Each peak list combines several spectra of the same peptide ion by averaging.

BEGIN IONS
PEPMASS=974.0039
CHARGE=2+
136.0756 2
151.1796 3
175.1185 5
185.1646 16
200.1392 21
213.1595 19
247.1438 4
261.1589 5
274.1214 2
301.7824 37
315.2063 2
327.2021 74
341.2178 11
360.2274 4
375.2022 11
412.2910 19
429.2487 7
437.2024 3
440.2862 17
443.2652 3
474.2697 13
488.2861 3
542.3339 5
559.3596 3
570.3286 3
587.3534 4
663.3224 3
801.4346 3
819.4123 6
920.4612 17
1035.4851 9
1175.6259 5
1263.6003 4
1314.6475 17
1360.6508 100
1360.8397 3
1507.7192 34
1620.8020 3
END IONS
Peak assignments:
175.1185	y1
663.3224	y6
819.4123	y8
920.4612	y9
1035.4851	y10
1263.6003	y12
1360.6508	y13
1507.7192	y14
1620.8020	y15
213.1595	b2
327.2021	b3
440.2862	b4
587.3534	b5
570.3286	b5-NH3
185.1646	a2
412.2910	a4
559.3596	a5
261.1589	int. IF
341.2178	int. LNI
375.2022	int. NIF
488.2861	int. LNIF
Best match: VLNIFPS[Formyl]IDTGVC[Carbamidomethyl]AASVR
ID confidence: 0.99
PTMs: formylation on S7 and carbamidomethylation on C13 | Share of listed intensity explained: 73% | Taxon: Escherichia coli

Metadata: The biological source of the sample is Escherichia coli. Fragmentation type: HCD.